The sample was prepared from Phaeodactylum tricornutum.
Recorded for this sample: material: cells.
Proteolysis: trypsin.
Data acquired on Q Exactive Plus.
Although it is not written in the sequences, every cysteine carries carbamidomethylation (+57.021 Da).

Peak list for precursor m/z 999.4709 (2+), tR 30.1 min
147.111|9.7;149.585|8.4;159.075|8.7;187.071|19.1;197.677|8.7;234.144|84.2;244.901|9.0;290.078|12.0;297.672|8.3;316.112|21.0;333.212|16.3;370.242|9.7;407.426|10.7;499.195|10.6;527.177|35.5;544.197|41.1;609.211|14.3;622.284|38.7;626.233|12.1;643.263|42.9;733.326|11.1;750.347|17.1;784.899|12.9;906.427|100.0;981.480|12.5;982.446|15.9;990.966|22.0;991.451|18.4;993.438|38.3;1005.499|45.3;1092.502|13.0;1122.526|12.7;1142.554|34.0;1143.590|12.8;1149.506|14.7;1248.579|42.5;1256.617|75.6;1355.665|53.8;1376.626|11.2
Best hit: DAENNVVNHVGVQCEVSK (0.99)
PTMs: only the fixed ones; Formula: C81H132N26O31S; Precursor error: -0.0 ppm; Share of listed intensity explained: 71%; Cleavages seen: 13 of 17; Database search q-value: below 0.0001; Source protein: PAS domain-containing protein (PTTT1_LOCUS11908, A0A8J9TH90); Location: 97-114; Measured neutral mass: 1996.927 Da
Peak identities: y1 at 147.111; y2 at 234.144; y3 at 333.212; y5 at 622.284; y6 at 750.347; y8 at 906.427; y9 at 1005.499; y10 at 1142.554; y12 at 1355.665; y14^2 at 784.899; b2 at 187.071; b3 at 316.112; b5 at 544.197; b6 at 643.263; b9 at 993.438; b10 at 1092.502; b12 at 1248.579; b5-NH3 at 527.177; b6-NH3 at 626.233; a2 at 159.075; int CE at 290.078